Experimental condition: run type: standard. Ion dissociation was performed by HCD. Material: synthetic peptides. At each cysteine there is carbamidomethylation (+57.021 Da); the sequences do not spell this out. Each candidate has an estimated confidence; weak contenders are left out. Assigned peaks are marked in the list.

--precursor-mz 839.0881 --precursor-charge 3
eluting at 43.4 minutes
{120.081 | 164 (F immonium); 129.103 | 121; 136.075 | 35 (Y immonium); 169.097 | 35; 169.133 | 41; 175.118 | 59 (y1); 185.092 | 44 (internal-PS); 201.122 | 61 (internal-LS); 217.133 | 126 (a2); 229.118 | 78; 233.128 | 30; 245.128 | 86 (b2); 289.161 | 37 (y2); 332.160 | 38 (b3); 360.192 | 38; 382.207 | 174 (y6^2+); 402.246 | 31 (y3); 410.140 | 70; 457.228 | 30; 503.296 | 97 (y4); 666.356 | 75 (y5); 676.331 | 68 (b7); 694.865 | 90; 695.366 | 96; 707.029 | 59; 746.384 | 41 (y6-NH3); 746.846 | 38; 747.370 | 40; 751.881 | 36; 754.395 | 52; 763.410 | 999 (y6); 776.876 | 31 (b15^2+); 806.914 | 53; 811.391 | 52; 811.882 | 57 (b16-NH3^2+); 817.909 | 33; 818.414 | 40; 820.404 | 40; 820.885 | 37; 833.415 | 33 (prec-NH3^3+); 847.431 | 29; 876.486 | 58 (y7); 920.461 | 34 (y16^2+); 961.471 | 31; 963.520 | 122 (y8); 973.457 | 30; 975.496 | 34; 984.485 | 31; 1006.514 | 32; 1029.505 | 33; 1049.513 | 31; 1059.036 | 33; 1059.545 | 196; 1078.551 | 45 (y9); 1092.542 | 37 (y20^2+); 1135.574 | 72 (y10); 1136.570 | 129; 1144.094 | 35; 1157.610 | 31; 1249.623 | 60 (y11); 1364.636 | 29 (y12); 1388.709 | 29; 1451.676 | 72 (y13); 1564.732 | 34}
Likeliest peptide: FPSSSVAFKLSDNGDSIPYTINR - very high
PTMs: none
Theoretical neutral mass: 2514.2391 Da
Precursor mass error: +1.4 ppm
Explained intensity: 60%
Bond coverage: 16 of 22
Order not shown by the fragments: F1-P2, S4-A7, F8-L10